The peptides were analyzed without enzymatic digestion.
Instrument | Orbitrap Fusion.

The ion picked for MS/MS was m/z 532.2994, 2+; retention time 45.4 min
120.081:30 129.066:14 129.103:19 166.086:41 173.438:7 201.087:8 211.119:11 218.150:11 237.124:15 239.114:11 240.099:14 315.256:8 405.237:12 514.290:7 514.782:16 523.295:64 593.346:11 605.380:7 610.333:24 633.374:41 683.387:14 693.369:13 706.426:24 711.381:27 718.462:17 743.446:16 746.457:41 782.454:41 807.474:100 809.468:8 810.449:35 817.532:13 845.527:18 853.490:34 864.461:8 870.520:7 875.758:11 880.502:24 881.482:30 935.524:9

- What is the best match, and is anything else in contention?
  * QQTLRTVAF (0.99)

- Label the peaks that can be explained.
  120.081	imm(F)
166.086	y1
237.124	y2
239.114	b2-H2O
240.099	b2-NH3
405.237	b7-H2O^2
523.295	p-H2O^2
593.346	y5
610.333	b5-NH3
706.426	y6
711.381	b6-NH3
807.474	y7
809.468	b7-H2O
810.449	b7-NH3
880.502	b8-H2O
881.482	b8-NH3
935.524	y8